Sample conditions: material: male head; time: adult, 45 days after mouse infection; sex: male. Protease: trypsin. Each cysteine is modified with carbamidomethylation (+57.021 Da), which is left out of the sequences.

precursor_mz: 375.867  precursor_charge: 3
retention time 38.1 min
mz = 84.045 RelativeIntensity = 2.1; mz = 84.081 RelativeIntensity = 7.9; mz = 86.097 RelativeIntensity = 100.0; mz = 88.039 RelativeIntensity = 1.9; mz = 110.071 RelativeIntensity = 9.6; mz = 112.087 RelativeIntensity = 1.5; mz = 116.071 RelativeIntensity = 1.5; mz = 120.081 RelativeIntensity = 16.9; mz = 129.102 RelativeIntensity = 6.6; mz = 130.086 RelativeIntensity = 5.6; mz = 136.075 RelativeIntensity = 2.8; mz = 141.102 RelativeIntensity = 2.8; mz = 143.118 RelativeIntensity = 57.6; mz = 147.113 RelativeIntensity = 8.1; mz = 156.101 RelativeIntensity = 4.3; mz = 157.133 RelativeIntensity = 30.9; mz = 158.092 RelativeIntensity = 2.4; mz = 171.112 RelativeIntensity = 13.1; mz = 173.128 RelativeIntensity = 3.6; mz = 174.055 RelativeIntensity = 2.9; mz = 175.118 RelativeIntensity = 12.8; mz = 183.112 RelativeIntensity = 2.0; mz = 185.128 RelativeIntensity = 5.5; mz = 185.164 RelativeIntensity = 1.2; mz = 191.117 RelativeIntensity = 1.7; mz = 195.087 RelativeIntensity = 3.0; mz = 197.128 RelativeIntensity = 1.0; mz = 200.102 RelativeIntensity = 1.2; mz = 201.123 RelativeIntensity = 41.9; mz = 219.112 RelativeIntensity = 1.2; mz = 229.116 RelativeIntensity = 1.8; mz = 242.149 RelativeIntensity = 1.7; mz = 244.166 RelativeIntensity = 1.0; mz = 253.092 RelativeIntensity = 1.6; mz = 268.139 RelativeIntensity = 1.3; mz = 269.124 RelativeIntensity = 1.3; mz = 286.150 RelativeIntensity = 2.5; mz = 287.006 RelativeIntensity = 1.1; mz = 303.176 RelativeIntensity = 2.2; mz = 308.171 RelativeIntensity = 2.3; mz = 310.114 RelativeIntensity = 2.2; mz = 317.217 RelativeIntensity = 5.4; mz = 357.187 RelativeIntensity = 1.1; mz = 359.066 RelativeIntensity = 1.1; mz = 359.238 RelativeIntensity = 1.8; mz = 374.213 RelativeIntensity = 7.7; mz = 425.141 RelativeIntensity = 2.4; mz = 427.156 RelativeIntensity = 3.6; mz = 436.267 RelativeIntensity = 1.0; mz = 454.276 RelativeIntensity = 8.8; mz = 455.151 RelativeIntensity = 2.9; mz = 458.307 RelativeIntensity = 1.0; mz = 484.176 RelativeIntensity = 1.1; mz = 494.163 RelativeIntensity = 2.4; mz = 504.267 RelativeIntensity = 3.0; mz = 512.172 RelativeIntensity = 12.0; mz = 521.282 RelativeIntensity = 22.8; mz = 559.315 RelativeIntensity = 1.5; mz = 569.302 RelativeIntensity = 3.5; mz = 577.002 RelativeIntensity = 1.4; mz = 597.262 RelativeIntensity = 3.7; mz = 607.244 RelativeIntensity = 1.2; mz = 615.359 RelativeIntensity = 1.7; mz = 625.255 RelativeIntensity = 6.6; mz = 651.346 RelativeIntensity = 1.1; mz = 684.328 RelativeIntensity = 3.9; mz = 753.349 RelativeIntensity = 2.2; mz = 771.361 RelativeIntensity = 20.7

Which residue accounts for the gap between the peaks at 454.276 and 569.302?
A gap of 115.026 fits aspartate (D), residue mass 115.027.

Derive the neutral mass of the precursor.
The value is 1124.579 Da, the product of (m/z − 1.00728) and 3.

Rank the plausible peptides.
GLALSDDHGIK
Probability: 99%

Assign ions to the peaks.
84.081	imm(K-17)
86.097	imm(L/I)
88.039	imm(D)
110.071	imm(H)
129.102	y1-18
130.086	y1-17
143.118	a2
147.113	y1
157.133	internal-LA-28
171.112	b2
173.128	internal-LS-28
183.112	internal-LS-18
185.128	internal-LA
195.087	internal-HG
201.123	internal-LS
242.149	b3
253.092	internal-DH
308.171	internal-HGI
310.114	internal-DHG
317.217	y3
425.141	internal-DDHG
436.267	y4-18
454.276	y4
455.151	internal-SDDH
569.302	y5
684.328	y6
753.349	y7-18
771.361	y7

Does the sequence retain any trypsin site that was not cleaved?
No missed cleavages.

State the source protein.
Glycerol-3-phosphate dehydrogenase [NAD(+)] (C4Q5J8), residues 121 to 131 (shared; other genes: 1).

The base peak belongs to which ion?
That peak, m/z 86.097, is imm(L/I): the immonium ion of leucine or isoleucine.